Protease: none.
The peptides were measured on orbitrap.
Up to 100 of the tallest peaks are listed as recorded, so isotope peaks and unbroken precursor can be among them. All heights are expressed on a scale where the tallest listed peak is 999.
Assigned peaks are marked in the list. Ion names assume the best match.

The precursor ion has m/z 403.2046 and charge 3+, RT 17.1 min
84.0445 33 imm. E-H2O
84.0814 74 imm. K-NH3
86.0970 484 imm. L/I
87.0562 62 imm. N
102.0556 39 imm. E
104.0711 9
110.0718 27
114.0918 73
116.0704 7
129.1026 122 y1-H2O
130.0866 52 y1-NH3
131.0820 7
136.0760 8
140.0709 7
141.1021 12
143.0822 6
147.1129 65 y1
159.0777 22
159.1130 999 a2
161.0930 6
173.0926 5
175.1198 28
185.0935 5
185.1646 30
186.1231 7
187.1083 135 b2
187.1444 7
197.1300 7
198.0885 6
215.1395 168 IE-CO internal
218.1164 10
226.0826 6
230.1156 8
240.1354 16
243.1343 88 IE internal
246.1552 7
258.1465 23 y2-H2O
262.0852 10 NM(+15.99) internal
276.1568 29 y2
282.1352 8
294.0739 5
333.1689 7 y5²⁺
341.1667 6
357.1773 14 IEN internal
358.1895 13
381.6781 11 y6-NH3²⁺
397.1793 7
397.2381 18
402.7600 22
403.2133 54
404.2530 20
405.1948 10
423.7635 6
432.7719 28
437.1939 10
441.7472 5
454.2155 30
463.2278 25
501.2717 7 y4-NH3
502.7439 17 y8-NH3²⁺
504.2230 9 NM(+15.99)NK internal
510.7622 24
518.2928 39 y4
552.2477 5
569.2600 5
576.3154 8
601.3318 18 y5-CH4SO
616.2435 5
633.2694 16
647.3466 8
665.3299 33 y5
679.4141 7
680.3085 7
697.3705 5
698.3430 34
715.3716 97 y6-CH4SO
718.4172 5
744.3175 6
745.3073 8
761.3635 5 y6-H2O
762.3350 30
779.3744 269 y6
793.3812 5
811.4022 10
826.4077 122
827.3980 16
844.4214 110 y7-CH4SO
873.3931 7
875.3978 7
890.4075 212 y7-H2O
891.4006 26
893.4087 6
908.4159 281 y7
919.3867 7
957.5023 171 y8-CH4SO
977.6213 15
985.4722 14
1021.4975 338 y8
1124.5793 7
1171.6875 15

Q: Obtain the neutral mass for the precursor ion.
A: 1206.592 Da. Working: subtract the proton mass 1.00728 from the m/z, then multiply by 3.

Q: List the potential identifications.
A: SVIENM(+15.99)NKEK [99%]

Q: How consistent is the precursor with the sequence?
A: Theoretical m/z 403.2044; mass error +0.4 ppm.

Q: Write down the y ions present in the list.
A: y1, y2, y4, y5, y6, y7 and y8.